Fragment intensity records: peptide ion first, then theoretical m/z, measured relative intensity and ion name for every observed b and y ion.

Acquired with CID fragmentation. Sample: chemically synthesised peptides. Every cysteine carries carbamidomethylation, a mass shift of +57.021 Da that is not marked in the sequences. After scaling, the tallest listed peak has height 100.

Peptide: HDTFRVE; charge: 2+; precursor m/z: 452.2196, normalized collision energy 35
148.060 (2) = y1
247.129 (3) = y2
253.093 (73) = b2
329.159 (27) = b5^2
354.141 (5) = b3
378.693 (21) = b6^2
403.230 (4) = y3
501.209 (1) = b4
550.298 (16) = y4
651.346 (100) = y5
657.310 (5) = b5
756.379 (1) = b6
766.373 (82) = y6

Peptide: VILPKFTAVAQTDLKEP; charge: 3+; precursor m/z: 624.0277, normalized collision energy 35
213.160 (2) = b2
245.113 (1) = y2
326.244 (2) = b3
373.208 (2) = y3
451.235 (1) = y8^2
485.310 (2) = b9^2
486.292 (2) = y4
520.829 (4) = b10^2
584.858 (2) = b11^2
586.812 (2) = y11^2
601.319 (4) = y5
635.382 (2) = b12^2
692.895 (2) = b13^2
702.367 (4) = y6
749.437 (8) = b14^2
772.920 (3) = y14^2
813.485 (22) = b15^2
829.462 (7) = y15^2
830.425 (4) = y7
870.545 (4) = b8
878.006 (100) = b16^2
969.613 (3) = b9
1040.650 (1) = b10

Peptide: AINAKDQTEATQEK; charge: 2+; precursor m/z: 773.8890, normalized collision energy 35
276.155 (3) = y2
404.214 (5) = y3
486.243 (2) = b9^2
498.303 (12) = b5
505.262 (16) = y4
576.299 (23) = y5
589.288 (2) = y10^2
613.330 (9) = b6
624.807 (4) = y11^2
681.828 (100) = y12^2
705.341 (15) = y6
738.370 (5) = y13^2
741.389 (7) = b7
806.389 (19) = y7
842.437 (5) = b8
934.448 (16) = y8
971.479 (10) = b9
1042.516 (9) = b10
1049.475 (56) = y9
1143.564 (7) = b11
1271.623 (5) = b12
1362.650 (5) = y12
1400.665 (5) = b13

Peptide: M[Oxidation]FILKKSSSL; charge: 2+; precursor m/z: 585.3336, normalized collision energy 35
219.134 (7) = y2
295.111 (33) = b2
306.166 (2) = y3
325.191 (16) = b5^2
381.740 (3) = y7^2
389.238 (9) = b6^2
393.198 (3) = y4
408.195 (80) = b3
432.754 (2) = b7^2
438.282 (22) = y8^2
476.270 (8) = b8^2
511.816 (11) = y9^2
519.786 (23) = b9^2
521.293 (51) = y5
649.388 (52) = y6
762.472 (100) = y7
777.469 (9) = b6
864.501 (5) = b7
875.556 (54) = y8
951.533 (4) = b8
1022.624 (5) = y9
1038.565 (1) = b9

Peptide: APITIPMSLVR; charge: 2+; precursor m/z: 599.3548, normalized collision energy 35
282.181 (3) = b3
383.229 (5) = b4
496.313 (25) = b5
515.310 (1) = y9^2
563.836 (9) = y10^2
702.397 (100) = y6
815.481 (11) = y7
916.528 (21) = y8
1029.613 (6) = y9

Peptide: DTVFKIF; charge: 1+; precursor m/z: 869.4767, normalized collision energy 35
316.150 (5) = b3
407.265 (4) = y3
463.219 (17) = b4
554.334 (7) = y4
591.314 (13) = b5
653.402 (2) = y5
704.398 (100) = b6
754.450 (7) = y6

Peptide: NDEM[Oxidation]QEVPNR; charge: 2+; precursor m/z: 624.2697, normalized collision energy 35
230.077 (2) = b2
359.120 (2) = b3
386.215 (100) = y3
485.283 (14) = y4
506.155 (3) = b4
509.735 (3) = y8^2
567.248 (2) = y9^2
614.326 (13) = y5
634.214 (1) = b5
742.384 (5) = y6
763.256 (10) = b6
862.325 (61) = b7
889.420 (5) = y7
1018.462 (2) = y8
1073.420 (1) = b9

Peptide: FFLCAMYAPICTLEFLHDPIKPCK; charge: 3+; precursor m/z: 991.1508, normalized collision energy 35
295.144 (2) = b2
404.196 (5) = y3
408.228 (2) = b3
532.291 (1) = y4
568.259 (2) = b4
639.296 (5) = b5
742.428 (17) = y6
770.336 (9) = b6
857.455 (5) = y7
879.439 (2) = y14^2
933.400 (10) = b7
1004.437 (3) = b8
1020.026 (75) = y17^2
1101.490 (100) = b9
1115.512 (2) = b18^2
1167.078 (65) = y19^2
1202.597 (59) = y20^2
1254.666 (2) = y10
1282.612 (42) = y21^2
1284.628 (2) = b21^2
1339.154 (15) = y22^2